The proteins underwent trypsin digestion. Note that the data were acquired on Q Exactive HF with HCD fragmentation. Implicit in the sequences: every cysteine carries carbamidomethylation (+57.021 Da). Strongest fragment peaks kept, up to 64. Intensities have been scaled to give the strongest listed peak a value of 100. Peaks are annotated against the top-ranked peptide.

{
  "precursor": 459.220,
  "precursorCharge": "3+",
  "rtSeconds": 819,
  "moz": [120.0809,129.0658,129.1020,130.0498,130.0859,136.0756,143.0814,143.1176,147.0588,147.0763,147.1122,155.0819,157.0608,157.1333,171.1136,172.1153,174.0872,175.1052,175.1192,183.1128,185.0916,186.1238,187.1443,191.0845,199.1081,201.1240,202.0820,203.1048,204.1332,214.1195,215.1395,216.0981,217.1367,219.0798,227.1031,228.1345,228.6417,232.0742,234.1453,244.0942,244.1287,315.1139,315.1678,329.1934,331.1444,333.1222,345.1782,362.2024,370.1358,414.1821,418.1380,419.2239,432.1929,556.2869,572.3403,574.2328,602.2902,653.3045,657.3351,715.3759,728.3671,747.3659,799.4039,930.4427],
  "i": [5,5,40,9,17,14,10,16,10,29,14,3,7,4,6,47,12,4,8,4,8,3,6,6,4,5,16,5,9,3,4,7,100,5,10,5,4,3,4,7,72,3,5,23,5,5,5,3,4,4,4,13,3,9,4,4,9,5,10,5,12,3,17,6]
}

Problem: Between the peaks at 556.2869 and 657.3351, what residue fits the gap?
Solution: The gap amounts to 101.0482; the matching residue is threonine (T) at residue mass 101.0477.

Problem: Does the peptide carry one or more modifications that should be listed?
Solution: None to report.

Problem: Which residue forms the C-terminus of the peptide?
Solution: Lysine [K].

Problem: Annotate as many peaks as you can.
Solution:
- y1, 147.1122
- y2, 204.1332
- y4, 419.2239
- y5, 556.2869
- y6, 657.3351
- y7, 728.3671
- y8, 799.4039
- y9, 930.4427
- y1-18, 129.1020
- y1-17, 130.0859
- y2-18, 186.1238
- y3-17, 315.1678
- a2, 217.1367
- int AAT, 244.1287
- int NSM-18, 315.1139
- int NSM, 333.1222

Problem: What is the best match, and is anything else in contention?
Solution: MINSMAATHSQGK 99%

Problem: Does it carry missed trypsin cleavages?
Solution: There are none.

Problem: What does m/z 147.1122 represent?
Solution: m/z: 147.1122 | Ion: y1 | Description: the last residue (K), charge 1+

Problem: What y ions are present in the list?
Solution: y1, y2, y4, y5, y6, y7, y8 and y9.